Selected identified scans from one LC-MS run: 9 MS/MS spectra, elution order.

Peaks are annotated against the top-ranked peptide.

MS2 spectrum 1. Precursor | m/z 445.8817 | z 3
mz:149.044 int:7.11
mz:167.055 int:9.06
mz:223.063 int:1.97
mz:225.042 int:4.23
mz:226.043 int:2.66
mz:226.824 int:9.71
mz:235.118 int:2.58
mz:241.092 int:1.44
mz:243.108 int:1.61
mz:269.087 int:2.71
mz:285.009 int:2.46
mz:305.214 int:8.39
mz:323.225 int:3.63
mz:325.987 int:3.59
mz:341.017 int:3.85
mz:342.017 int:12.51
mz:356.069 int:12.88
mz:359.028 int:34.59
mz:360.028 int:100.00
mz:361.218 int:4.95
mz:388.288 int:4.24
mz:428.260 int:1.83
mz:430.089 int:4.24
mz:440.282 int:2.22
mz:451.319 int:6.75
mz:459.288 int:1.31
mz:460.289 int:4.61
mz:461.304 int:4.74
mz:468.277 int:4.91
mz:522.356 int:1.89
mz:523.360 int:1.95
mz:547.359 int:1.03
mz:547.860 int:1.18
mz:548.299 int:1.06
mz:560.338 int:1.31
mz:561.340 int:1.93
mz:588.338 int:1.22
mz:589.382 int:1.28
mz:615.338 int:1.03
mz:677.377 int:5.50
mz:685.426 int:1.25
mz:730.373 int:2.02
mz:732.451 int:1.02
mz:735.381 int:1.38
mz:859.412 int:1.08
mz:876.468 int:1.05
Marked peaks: y2 = 243.108, cleaved tag = 305.214, a1 = 440.282, b1 = 468.277, b2 = 615.338, b3 = 730.373, b4 = 859.412
Rank 1: [+304.2071]-YFDEHPHS [90%]
Precursor mass error: +1.2 ppm
Protein: Riboflavin biosynthesis protein (ribC, Q6MMW6)
Order taken from the database: H5-P6, H7-S8
Likely interfering peptide: [+304.2071]-GVTDAQVVSR, charge 3, m/z 445.92; its peaks: y3 = 361.218, y4 = 460.289, b2 = 461.304, b4 = 677.377, b6 = 876.468

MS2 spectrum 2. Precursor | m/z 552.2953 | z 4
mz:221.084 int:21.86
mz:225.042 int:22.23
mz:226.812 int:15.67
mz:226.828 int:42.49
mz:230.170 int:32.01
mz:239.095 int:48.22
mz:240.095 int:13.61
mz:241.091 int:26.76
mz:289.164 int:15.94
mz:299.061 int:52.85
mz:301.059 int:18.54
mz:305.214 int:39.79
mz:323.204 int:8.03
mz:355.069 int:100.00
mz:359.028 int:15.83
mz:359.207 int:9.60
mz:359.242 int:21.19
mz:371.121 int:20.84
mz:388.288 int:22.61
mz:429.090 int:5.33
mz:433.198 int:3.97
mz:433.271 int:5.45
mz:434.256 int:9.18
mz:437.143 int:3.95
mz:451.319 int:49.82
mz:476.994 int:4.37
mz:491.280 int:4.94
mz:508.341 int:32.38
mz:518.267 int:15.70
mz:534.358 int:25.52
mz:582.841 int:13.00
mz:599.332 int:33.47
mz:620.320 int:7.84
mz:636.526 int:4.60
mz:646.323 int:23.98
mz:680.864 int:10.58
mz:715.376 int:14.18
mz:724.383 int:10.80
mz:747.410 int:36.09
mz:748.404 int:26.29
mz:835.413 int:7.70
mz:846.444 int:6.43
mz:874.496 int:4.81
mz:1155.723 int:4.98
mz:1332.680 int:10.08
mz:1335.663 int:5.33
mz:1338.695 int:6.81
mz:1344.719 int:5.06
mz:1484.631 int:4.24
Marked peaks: cleaved tag = 305.214, b1 = 434.256, y4 = 518.267, b5^2 = 599.332, y5 = 646.323, b6^2 = 680.864, b7-18^2 = 715.376, b7^2 = 724.383, y7 = 846.444
Rank 1: [+304.2071]-EESDK[+304.2071]YSIQSQQR [90%]
Precursor mass error: -0.1 ppm
Protein: AtoB protein (atoB, Q6MQQ6)
Order taken from the database: E2-K5, S10-R13

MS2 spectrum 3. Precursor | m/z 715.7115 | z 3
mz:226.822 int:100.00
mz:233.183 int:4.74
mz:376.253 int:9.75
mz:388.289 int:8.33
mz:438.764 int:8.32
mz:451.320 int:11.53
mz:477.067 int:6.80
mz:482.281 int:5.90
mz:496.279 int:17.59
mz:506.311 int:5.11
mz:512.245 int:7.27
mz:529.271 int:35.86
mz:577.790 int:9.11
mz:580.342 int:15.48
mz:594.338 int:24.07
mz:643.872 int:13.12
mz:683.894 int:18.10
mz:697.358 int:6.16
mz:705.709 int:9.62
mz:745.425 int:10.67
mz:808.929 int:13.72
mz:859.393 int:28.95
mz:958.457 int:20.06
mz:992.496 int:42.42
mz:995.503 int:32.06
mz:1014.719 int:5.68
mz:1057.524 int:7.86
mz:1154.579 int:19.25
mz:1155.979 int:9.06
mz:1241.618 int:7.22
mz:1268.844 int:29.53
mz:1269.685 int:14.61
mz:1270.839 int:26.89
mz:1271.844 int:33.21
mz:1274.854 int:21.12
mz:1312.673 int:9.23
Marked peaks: b7^2 = 496.279, y4-17 = 512.245, y4 = 529.271, y10^2 = 577.790, b9^2 = 594.338, b10^2 = 643.872, b13^2 = 808.929, y7 = 859.393, y8 = 958.457, y9 = 1057.524, y10 = 1154.579, y11 = 1241.618
Rank 1: [+304.2071]-GRDSLASPVVSNEPQER [90%]
Precursor mass error: -0.9 ppm
Protein: Uncharacterized protein (Bd3438, Q6MHU8)
Order taken from the database: G1-A6, S11-E13, P14-R17

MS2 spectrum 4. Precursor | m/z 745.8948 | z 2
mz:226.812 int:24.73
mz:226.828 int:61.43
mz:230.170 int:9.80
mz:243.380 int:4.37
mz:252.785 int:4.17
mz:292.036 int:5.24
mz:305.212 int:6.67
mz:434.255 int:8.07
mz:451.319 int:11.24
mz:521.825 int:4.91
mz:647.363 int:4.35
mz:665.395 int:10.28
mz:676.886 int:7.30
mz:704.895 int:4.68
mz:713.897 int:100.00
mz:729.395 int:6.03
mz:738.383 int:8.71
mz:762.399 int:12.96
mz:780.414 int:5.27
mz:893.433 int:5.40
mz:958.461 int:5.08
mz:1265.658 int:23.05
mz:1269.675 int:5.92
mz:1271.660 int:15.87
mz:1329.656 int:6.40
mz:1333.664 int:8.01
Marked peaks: cleaved tag = 305.212, b1 = 434.255, y1 = 451.319, b3 = 647.363, y3-64 = 665.395, parent-64^2 = 713.897, y3 = 729.395, b4 = 762.399, b5 = 893.433, y5 = 958.461
Rank 1: [+304.2071]-EVNDMM[+15.9949]K[+304.2071] [85%]; or anything else [15%]
Precursor mass error: -1.0 ppm
Protein: Uncharacterized protein (Bd2737, Q6MJN5)
Order taken from the database: none

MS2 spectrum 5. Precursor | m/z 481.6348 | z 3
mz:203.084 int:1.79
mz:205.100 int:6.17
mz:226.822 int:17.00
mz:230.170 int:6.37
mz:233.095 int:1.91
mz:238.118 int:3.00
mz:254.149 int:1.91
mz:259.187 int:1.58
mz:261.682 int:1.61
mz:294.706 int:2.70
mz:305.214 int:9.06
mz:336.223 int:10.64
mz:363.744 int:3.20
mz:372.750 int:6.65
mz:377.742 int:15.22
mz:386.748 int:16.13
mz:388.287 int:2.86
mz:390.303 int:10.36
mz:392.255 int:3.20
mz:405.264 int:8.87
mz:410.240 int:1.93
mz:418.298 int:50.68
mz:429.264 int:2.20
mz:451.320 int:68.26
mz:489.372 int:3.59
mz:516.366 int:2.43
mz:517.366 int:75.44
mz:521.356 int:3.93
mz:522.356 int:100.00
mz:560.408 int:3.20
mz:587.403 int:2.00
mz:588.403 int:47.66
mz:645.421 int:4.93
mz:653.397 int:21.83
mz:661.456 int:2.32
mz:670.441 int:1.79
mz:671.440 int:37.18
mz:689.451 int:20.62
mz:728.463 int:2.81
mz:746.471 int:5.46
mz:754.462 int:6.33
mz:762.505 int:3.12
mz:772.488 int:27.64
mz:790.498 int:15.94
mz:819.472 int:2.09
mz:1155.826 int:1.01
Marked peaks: internal MA = 203.084, internal TM-28 = 205.100, internal TM = 233.095, y2^2 = 261.682, cleaved tag = 305.214, a1 = 390.303, b1 = 418.298, y1 = 451.320, a2 = 489.372, b2 = 517.366, y2 = 522.356, a3 = 560.408, b3 = 588.403, y3 = 653.397, a4 = 661.456, b4-18 = 671.440, b4 = 689.451, a5 = 762.505, b5-18 = 772.488, b5 = 790.498
Rank 1: [+304.2071]-LVATTMAK[+304.2071] [99%]
Precursor mass error: +0.1 ppm
Protein: Isovaleryl-CoA dehydrogenase (Bd1201, Q6MNP2)
Order taken from the database: none

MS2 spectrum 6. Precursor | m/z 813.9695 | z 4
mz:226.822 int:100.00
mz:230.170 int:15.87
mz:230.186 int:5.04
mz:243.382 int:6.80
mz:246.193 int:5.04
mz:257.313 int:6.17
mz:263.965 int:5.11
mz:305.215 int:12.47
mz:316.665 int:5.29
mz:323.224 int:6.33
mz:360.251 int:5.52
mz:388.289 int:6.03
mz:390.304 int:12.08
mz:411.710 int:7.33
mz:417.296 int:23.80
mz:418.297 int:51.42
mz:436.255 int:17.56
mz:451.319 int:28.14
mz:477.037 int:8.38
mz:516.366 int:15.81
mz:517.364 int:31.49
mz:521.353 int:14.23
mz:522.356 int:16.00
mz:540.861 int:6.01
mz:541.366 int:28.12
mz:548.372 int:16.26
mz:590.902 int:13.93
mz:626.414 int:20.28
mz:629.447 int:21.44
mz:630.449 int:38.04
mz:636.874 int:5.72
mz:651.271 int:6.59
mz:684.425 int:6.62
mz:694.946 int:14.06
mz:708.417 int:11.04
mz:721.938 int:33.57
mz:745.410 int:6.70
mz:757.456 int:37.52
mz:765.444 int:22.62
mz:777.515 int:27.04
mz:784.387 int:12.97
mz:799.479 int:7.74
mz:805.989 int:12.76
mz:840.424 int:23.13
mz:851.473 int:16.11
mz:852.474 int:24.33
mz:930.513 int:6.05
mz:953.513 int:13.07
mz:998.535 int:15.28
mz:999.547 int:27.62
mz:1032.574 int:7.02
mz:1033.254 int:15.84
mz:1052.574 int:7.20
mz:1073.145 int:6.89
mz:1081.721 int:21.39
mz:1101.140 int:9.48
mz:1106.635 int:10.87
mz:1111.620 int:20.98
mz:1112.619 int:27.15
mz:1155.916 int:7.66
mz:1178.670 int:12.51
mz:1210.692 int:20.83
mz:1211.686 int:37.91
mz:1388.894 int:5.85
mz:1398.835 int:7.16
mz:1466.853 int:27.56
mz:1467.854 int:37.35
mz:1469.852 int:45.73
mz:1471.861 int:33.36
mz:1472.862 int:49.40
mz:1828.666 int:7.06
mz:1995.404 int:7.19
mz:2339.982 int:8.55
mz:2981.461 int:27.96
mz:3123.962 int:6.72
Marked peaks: cleaved tag = 305.215, b1 = 436.255, y1 = 451.319, y4^2 = 541.366, y5^2 = 590.902, y6^2 = 626.414, y7^2 = 694.946, b5 = 840.424, b6 = 953.513, b7 = 1052.574, y4 = 1081.721, y16^2 = 1101.140, y7 = 1388.894
Rank 1: [+304.2071]-MPYGSIVGSGENAAILHAVPTK[+304.2071]K[+304.2071] [90%]
Precursor mass error: -1.0 ppm
Protein: Xaa-Pro aminopeptidase (B9G79_11905, A0A1Z3N9S9)
Order taken from the database: P2-S5, G8-L16, P20-K22

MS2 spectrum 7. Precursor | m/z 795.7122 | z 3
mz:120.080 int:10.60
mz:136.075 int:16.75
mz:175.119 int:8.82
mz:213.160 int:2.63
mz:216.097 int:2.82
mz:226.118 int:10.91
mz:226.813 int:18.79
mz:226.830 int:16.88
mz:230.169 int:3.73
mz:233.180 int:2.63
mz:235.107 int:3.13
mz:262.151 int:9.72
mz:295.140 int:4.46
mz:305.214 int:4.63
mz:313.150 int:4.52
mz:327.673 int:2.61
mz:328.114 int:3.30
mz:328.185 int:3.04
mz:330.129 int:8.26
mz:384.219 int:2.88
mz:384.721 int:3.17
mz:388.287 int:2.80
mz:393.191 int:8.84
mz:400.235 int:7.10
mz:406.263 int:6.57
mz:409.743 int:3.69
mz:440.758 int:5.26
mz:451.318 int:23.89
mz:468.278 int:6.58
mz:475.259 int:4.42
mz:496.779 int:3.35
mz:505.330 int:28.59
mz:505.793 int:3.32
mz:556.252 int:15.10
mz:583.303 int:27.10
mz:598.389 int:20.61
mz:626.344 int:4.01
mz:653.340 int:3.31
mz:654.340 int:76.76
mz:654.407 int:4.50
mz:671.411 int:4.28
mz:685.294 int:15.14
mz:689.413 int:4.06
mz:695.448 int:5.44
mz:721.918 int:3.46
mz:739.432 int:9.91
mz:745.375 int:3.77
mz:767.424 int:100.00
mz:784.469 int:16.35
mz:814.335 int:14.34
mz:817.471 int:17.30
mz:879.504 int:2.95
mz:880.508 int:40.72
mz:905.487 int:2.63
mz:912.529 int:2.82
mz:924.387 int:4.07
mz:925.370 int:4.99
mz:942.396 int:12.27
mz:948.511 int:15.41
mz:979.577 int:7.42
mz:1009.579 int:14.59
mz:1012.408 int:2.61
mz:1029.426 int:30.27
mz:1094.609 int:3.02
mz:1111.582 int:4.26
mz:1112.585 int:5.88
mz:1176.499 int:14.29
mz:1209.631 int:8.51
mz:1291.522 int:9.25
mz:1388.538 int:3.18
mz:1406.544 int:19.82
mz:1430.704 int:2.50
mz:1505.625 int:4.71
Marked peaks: immonium F = 120.080, immonium Y = 136.075, y1 = 175.119, internal LV = 213.160, internal SQ = 216.097, internal FS = 235.107, y2 = 262.151, cleaved tag = 305.214, internal LVD = 328.185, internal VDD = 330.129, y3 = 393.191, b1 = 468.278, y4 = 556.252, b2 = 583.303, a3 = 626.344, b3 = 654.340, y5 = 685.294, a4 = 739.432, b4 = 767.424, y6 = 814.335, b5 = 880.508, y7-18 = 924.387, y7-17 = 925.370, y7 = 942.396, b6 = 979.577, y8-17 = 1012.408, y8 = 1029.426, b7 = 1094.609, y9 = 1176.499, b8 = 1209.631, y10 = 1291.522, y11-18 = 1388.538, y11 = 1406.544, y12 = 1505.625
Rank 1: [+304.2071]-YDAILVDDFSQEEYMSR [99%]
Precursor mass error: -0.8 ppm
Protein: Acyl-coenzyme A dehydrogenase (Bd2174, Q6ML47)
Order taken from the database: none
Likely interfering peptide: [+304.2071]-TVPSQMYYTPQWFK[+304.2071], charge 3, m/z 795.42; its peaks: y1 = 451.318, b2 = 505.330, y2 = 598.389, b4 = 689.413, y3 = 784.469, b5 = 817.471, y4 = 912.529, b6 = 948.511, y5 = 1009.579, b7 = 1111.582

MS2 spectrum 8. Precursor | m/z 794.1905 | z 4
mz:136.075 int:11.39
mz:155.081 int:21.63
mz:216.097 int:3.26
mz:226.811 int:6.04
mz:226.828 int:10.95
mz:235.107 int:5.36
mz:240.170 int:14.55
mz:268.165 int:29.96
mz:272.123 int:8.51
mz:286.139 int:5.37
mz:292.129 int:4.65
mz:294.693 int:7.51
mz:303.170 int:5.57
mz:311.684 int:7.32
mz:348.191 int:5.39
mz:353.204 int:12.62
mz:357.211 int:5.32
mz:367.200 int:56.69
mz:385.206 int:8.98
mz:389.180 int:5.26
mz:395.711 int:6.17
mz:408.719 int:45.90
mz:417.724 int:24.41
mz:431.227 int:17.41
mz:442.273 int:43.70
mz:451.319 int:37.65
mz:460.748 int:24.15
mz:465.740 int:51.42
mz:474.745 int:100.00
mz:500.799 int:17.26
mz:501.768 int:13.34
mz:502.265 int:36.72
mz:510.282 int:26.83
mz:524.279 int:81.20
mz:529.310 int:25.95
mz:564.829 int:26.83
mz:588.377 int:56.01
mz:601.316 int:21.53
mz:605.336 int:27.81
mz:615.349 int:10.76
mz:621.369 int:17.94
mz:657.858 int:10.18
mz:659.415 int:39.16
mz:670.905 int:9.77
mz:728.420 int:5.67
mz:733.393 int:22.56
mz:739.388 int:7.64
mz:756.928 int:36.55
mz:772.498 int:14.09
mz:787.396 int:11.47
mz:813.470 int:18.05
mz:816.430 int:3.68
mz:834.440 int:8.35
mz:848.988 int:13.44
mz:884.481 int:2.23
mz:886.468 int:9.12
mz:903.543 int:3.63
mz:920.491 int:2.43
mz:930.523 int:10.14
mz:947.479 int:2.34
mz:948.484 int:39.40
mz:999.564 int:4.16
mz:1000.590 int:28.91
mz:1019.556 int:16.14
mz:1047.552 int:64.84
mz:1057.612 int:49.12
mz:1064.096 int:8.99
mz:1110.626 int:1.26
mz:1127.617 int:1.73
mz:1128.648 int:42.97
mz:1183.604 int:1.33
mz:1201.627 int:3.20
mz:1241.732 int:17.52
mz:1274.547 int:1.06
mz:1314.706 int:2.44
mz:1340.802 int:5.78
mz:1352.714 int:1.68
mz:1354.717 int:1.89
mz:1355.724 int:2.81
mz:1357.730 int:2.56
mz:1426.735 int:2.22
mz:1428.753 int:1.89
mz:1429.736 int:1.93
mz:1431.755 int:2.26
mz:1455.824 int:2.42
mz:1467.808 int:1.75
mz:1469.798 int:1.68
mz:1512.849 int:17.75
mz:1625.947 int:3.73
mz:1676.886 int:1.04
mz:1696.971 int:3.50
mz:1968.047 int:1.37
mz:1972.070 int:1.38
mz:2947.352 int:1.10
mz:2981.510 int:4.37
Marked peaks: immonium Y = 136.075, internal PG = 155.081, internal TN = 216.097, internal YA = 235.107, internal PGI = 268.165, internal GDV = 272.123, internal IGD = 286.139, internal YQ = 292.129, y2^2 = 294.693, b2^2 = 303.170, internal IYA = 348.191, b3^2 = 367.200, internal IGDV = 385.206, b4-18^2 = 408.719, b4^2 = 417.724, internal PGIY = 431.227, b1 = 442.273, y1 = 451.319, b5-18^2 = 465.740, b5^2 = 474.745, y6^2 = 500.799, internal PGIYA = 502.265, b6^2 = 524.279, y7^2 = 529.310, y8^2 = 564.829, y2 = 588.377, b8^2 = 601.316, b2 = 605.336, internal PGIYAI = 615.349, y9^2 = 621.369, b9^2 = 657.858, y3 = 659.415, y10^2 = 670.905, y11^2 = 728.420, b3 = 733.393, b10^2 = 739.388, y12^2 = 756.928, y4 = 772.498, y13^2 = 813.470, b4-18 = 816.430, b4 = 834.440, y14^2 = 848.988, y5 = 903.543, a5 = 920.491, y15^2 = 930.523, b5 = 948.484, y6 = 1000.590, a6 = 1019.556, b6 = 1047.552, y7 = 1057.612, y18^2 = 1064.096, y8 = 1128.648, b8-18 = 1183.604, b8 = 1201.627, y9 = 1241.732, b9 = 1314.706, y10 = 1340.802, y23-18^2 = 1357.730, y11 = 1455.824, y12 = 1512.849, y14 = 1696.971
Rank 1: [+304.2071]-HYQTNVPGIYAIGDVIAGPMLAHK[+304.2071] [99%]
Precursor mass error: -0.7 ppm
Protein: Dihydrolipoyl dehydrogenase (lpdA, Q6MJP0)
Order taken from the database: P7-G8

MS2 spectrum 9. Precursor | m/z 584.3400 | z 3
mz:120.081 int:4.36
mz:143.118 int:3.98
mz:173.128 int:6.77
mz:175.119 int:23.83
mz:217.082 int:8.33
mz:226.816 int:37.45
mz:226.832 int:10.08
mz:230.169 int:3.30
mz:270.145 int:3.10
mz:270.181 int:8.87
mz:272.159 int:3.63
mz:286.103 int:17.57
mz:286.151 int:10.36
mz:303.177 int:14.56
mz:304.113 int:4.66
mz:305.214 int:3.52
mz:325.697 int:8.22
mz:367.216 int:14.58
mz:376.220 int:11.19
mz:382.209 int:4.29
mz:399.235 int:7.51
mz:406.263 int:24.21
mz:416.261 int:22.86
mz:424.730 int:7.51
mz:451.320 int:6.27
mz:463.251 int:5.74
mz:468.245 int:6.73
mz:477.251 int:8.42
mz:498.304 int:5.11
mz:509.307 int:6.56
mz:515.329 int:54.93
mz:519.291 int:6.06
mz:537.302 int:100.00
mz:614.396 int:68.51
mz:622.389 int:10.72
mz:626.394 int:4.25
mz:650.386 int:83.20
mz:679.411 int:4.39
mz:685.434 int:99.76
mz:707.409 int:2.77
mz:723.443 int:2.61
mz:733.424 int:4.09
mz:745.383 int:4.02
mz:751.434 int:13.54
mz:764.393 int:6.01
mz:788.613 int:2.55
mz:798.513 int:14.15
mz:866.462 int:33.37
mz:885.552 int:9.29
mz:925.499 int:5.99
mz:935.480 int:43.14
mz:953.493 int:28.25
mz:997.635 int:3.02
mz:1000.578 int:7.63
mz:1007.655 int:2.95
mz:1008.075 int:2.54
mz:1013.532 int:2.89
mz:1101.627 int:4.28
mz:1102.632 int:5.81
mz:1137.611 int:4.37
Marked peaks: y1 = 175.119, internal TD = 217.082, internal AVV = 270.181, internal SLA = 272.159, internal TDS-18 = 286.103, y2-17 = 286.151, y2 = 303.177, internal TDS = 304.113, cleaved tag = 305.214, y3-17 = 399.235, b1 = 406.263, y3 = 416.261, y4-17 = 498.304, a2 = 509.307, y4 = 515.329, b2-18 = 519.291, b2 = 537.302, y5 = 614.396, a3 = 622.389, b3 = 650.386, y6 = 685.434, a4 = 723.443, b4-18 = 733.424, b4 = 751.434, y7 = 798.513, b5 = 866.462, y8 = 885.552, a6 = 925.499, b6-18 = 935.480, b6 = 953.493, y9 = 1000.578, y10 = 1101.627, y10 iso1 = 1102.632, b8 = 1137.611
Rank 1: [+304.2071]-TMITDSLAVVLQR [99%]
Precursor mass error: -0.1 ppm
Protein: Beta-galactosidase (lacZ, P00722)
Order taken from the database: none

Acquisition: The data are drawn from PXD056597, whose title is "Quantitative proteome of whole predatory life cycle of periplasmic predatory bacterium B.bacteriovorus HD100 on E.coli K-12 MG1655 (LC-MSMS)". Derived from Bdellovibrio bacteriovorus HD100. The proteins were cleaved with trypsin. Instrument | Orbitrap Fusion Lumos.